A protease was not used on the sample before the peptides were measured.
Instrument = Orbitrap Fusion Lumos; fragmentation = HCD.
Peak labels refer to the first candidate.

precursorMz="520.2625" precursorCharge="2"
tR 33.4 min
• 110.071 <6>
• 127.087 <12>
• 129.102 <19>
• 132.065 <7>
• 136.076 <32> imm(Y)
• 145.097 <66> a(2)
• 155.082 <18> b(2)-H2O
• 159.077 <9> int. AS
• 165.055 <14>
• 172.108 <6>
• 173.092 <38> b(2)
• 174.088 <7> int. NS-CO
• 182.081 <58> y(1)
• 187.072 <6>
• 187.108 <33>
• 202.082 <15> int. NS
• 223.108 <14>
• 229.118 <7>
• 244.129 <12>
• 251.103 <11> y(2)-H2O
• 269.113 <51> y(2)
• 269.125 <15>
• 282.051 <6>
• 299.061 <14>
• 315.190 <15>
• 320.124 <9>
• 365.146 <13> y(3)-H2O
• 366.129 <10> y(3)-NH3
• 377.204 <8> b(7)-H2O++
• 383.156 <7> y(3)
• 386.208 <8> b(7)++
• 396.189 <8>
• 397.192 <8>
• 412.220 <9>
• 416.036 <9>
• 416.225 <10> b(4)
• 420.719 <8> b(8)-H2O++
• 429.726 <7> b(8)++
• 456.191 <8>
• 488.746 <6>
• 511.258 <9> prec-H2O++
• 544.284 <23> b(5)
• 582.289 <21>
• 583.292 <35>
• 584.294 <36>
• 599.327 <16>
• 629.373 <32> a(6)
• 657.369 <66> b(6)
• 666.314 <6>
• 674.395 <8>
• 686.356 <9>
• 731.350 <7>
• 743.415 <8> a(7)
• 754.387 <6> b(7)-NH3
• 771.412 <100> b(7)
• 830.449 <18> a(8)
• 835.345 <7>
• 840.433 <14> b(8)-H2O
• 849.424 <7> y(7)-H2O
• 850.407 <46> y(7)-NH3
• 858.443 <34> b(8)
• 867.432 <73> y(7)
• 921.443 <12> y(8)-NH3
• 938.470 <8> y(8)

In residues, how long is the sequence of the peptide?
9 residues in total.

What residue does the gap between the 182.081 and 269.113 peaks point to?
Observed difference: 87.032. Matching residue: serine (S). Residue mass: 87.032.

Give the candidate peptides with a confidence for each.
TASRQINSY
How sure: 99%

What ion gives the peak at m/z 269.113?
What appears at m/z 269.113 is y(2), namely the last 2 residues (SY), charge 1+.